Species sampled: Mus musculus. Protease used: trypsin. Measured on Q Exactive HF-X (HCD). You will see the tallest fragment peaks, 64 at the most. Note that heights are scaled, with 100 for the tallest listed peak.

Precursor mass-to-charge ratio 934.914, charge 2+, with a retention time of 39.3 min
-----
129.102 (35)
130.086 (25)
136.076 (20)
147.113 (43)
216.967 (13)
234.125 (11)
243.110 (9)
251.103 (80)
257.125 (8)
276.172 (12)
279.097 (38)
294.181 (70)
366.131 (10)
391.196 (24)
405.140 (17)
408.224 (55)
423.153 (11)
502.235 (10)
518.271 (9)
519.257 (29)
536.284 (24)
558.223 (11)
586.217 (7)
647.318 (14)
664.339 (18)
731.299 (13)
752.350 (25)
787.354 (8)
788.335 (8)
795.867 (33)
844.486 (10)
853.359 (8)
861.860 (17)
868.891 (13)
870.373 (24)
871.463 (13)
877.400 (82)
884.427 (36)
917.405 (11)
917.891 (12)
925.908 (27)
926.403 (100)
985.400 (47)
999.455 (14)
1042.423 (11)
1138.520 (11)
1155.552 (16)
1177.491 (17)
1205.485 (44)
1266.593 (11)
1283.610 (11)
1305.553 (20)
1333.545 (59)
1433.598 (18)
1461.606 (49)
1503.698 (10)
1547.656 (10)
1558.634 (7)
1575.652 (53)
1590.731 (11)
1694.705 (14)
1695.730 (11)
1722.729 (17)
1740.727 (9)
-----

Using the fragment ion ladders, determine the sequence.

The 2+ precursor at m/z 934.914 corresponds to a neutral mass of 1867.813 Da.

y series, read from the C-terminus, beginning at water plus a proton (19.018):
y1 147.113: +128.095 = K
y2 294.181: +147.068 = F
y3 408.224: +114.043 = N
y4 536.284: +128.060 = Q
y5 664.339: +128.055 = Q
y7 884.427: +220.088 = possibly G + Y (order not shown)
y8 999.455: +115.028 = D
y9 1155.552: +156.097 = R
y10 1283.610: +128.058 = Q
y12 1503.698: +220.088 = possibly G + Y (order not shown)
y13 1590.731: +87.033 = S
MH+ exceeds the last y ion by 278.09, corresponding to possibly D + Y, or F + M, or M + M(+15.99) (order not shown)

The b series is read from the N-terminus and starts from a proton (1.007):
b2 279.097: +278.090 = possibly D + Y, or F + M, or M + M(+15.99) (order not shown)
b3 366.131: +87.034 = S
b4 423.153: +57.022 = G
b5 586.217: +163.064 = Y
b7 870.373: +284.156 = possibly Q + R (order not shown)
b8 985.400: +115.027 = D
b9 1042.423: +57.023 = G
b10 1205.485: +163.062 = Y
b11 1333.545: +128.060 = Q
b12 1461.606: +128.061 = Q
b13 1575.652: +114.046 = N
b14 1722.729: +147.077 = F
Step from the final b ion to the whole peptide (MH+ - H2O): 128.08 = K

Putting the steps together: [278.090]SGYQRDGYQQNFK. This is not a full sequence.

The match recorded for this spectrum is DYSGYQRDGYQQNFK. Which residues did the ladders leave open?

Gap 278.090 -> DY (278.090)
The whole peptide comes to 1867.813 Da, against 1867.813 measured.

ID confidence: confident, 99%
Fragment annotation:
129.102: y1-H2O
130.086: y1-NH3
136.076: Imm-Y
147.113: y1
243.110: int QN
251.103: a2
257.125: int QQ
276.172: y2-H2O
279.097: b2
294.181: y2
366.131: b3
391.196: y3-NH3
405.140: b4-H2O
408.224: y3
423.153: b4
518.271: y4-H2O
519.257: y4-NH3
536.284: y4
558.223: a5
586.217: b5
647.318: y5-NH3
664.339: y5
731.299: b12^2+
752.350: y12^2+
787.354: y13-NH3^2+
795.867: y13^2+
861.860: b14^2+
868.891: y14-NH3^2+
870.373: b7
877.400: y14^2+
884.427: y7
925.908: prec-H2O^2+
926.403: prec-NH3^2+
985.400: b8
999.455: y8
1042.423: b9
1138.520: y9-NH3
1155.552: y9
1177.491: a10
1205.485: b10
1266.593: y10-NH3
1283.610: y10
1305.553: a11
1333.545: b11
1461.606: b12
1503.698: y12
1547.656: a13
1575.652: b13
1590.731: y13
1722.729: b14